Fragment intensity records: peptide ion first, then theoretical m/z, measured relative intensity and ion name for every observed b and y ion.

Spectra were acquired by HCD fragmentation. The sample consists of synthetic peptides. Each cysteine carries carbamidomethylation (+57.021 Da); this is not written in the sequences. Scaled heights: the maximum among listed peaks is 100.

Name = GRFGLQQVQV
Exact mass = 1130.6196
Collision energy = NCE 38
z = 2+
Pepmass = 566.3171
118.086 | 13.0 "y(1)"
246.145 | 14.0 "y(2)"
266.156 | 6.0 "b(5)²⁺"
330.185 | 13.0 "b(6)²⁺"
394.214 | 7.0 "b(7)²⁺"
418.220 | 9.0 "b(4)"
531.304 | 51.0 "b(5)"
659.362 | 70.0 "b(6)"
787.421 | 100.0 "b(7)"
886.489 | 24.0 "b(8)"
1014.548 | 5.0 "b(9)"
//

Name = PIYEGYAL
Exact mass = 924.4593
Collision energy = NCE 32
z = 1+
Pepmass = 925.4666
203.139 | 11.0 "y(2)"
211.144 | 100.0 "b(2)"
366.202 | 3.0 "y(3)"
374.207 | 60.0 "b(3)"
503.250 | 41.0 "b(4)"
560.271 | 35.0 "b(5)"
715.330 | 5.0 "y(6)"
723.335 | 23.0 "b(6)"
794.372 | 12.0 "b(7)"
//

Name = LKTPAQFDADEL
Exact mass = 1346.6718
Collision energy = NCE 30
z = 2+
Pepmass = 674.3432
132.102 | 76.3 "y(1)"
242.186 | 100.0 "b(2)"
261.145 | 22.4 "y(2)"
320.195 | 1.3 "b(6)²⁺"
343.234 | 65.8 "b(3)"
376.171 | 11.8 "y(3)"
393.729 | 1.3 "b(7)²⁺"
440.287 | 2.6 "b(4)"
447.209 | 5.3 "y(4)"
451.243 | 11.8 "b(8)²⁺"
486.761 | 6.6 "b(9)²⁺"
511.324 | 11.8 "b(5)"
544.275 | 18.4 "b(10)²⁺"
562.235 | 5.3 "y(5)"
617.801 | 3.9 "y(11)²⁺"
639.382 | 30.3 "b(6)"
709.304 | 11.8 "y(6)"
786.451 | 17.1 "b(7)"
837.362 | 5.3 "y(7)"
901.478 | 21.1 "b(8)"
972.515 | 18.4 "b(9)"
1005.452 | 18.4 "y(9)"
1087.542 | 64.5 "b(10)"
1106.500 | 15.8 "y(10)"
1216.584 | 36.8 "b(11)"
1234.595 | 6.6 "y(11)"
//

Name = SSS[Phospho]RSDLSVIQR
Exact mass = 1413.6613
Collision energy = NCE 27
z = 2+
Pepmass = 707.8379
175.119 | 44.0 "y(1)"
303.178 | 17.0 "y(2)"
416.262 | 16.0 "y(3)"
498.171 | 6.0 "b(4)"
515.330 | 11.0 "y(4)"
537.307 | 78.0 "y(9)²⁺"
602.362 | 34.0 "y(5)"
620.806 | 36.0 "y(10)²⁺"
700.230 | 35.0 "b(6)"
715.446 | 100.0 "y(6)"
813.314 | 9.0 "b(7)"
830.473 | 12.0 "y(7)"
900.346 | 7.0 "b(8)"
917.505 | 29.0 "y(8)"
999.414 | 10.0 "b(9)"
1112.498 | 14.0 "b(10)"
1240.557 | 16.0 "b(11)"
//

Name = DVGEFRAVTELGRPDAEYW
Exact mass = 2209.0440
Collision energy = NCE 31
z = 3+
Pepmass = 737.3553
205.097 | 45.0 "y(1)"
215.103 | 5.0 "b(2)"
368.160 | 19.0 "y(2)"
715.873 | 10.0 "b(13)²⁺"
764.399 | 1.0 "b(14)²⁺"
821.913 | 17.0 "b(15)²⁺"
857.431 | 8.0 "b(16)²⁺"
874.442 | 3.0 "b(8)"
905.450 | 4.0 "y(15)²⁺"
921.953 | 100.0 "b(17)²⁺"
975.489 | 2.0 "b(9)"
993.442 | 6.0 "y(8)"
998.482 | 19.0 "y(17)²⁺"
1003.484 | 66.0 "b(18)²⁺"
1104.532 | 4.0 "b(10)"
1106.526 | 3.0 "y(9)"
1336.617 | 1.0 "y(11)"
//

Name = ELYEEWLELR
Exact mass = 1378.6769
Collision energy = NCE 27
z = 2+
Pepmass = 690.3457
175.119 | 18.0 "y(1)"
243.134 | 60.0 "b(2)"
288.203 | 39.0 "y(2)"
358.708 | 2.0 "y(5)²⁺"
406.197 | 12.0 "b(3)"
417.246 | 59.0 "y(3)"
487.751 | 1.0 "y(7)²⁺"
530.330 | 65.0 "y(4)"
535.240 | 9.0 "b(4)"
569.282 | 21.0 "y(8)²⁺"
625.824 | 2.0 "y(9)²⁺"
664.282 | 6.0 "b(5)"
716.409 | 100.0 "y(5)"
845.452 | 92.0 "y(6)"
850.362 | 5.0 "b(6)"
963.446 | 2.0 "b(7)"
974.494 | 78.0 "y(7)"
1137.557 | 80.0 "y(8)"
1250.642 | 1.0 "y(9)"
//

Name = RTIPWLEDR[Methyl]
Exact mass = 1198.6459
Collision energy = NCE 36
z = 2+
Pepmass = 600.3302
189.135 | 100.0 "y(1)"
258.156 | 6.0 "b(2)"
304.162 | 51.0 "y(2)"
327.690 | 1.0 "b(5)²⁺"
371.240 | 18.0 "b(3)"
415.214 | 13.0 "y(6)²⁺"
433.204 | 4.0 "y(3)"
546.288 | 8.0 "y(4)"
654.372 | 19.0 "b(5)"
732.367 | 9.0 "y(5)"
767.456 | 14.0 "b(6)"
829.420 | 56.0 "y(6)"
896.499 | 32.0 "b(7)"
942.504 | 15.0 "y(7)"
1011.526 | 53.0 "b(8)"
1043.552 | 22.0 "y(8)"
//

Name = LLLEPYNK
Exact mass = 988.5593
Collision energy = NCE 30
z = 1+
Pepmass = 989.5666
227.175 | 18.0 "b(2)"
261.156 | 20.0 "y(2)"
340.259 | 8.0 "b(3)"
424.219 | 6.0 "y(3)"
469.302 | 6.0 "b(4)"
521.272 | 100.0 "y(4)"
650.314 | 7.0 "y(5)"
763.398 | 9.0 "y(6)"
//